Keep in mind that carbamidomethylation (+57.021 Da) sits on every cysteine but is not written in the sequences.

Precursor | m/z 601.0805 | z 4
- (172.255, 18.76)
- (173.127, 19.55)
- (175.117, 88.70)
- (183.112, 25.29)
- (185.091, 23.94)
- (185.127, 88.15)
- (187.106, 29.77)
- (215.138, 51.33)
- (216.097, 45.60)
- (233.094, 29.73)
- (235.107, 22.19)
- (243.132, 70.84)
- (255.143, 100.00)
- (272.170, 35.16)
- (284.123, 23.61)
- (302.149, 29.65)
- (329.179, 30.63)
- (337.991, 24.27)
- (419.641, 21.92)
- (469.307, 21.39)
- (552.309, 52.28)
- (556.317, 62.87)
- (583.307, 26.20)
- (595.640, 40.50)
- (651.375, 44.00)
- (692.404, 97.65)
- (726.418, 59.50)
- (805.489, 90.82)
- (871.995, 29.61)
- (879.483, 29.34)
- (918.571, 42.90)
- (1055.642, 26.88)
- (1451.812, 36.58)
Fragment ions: 692.404 -> y6 | 805.489 -> y7 | 175.117 -> y1 | 185.127 -> b2 | 726.418 -> y13++ | 918.571 -> y8 | 1451.812 -> y13 | 1055.642 -> y9 | 284.123 -> int(PDA)
Best candidate: LALEMTPGHPDALHLLGLLAYR, 0.90
Mods: none
Calculated monoisotopic mass: 2400.2988 Da
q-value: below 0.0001
Source protein: Uncharacterized protein (NITMOv2_3243, A0A0K2GFA2)
Residues the ladder does not order: L1-A2, L3-H9, P10-L13, G17-Y21
Likely co-fragmented peptide: QSLHDVIQEVVTLYR (3+, m/z 600.66): 216.097 -> b2 | 329.179 -> b3 | 552.309 -> y4 | 651.375 -> y5 | 879.483 -> y7

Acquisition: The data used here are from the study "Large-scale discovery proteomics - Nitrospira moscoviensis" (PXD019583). The sample comes from Nitrospira moscoviensis. The sample: run type: fraction series; strain: M-1; genome: NZ_CP011801.1; material: cells; medium: NOB mineral salts medium with nitrite; setting: membrane bioreactor, steady state; extract: soluble protein fraction, high pH reversed-phase fractionated; fraction: high pH fraction 8. Proteolytic enzyme: trypsin. Data acquired on Q Exactive.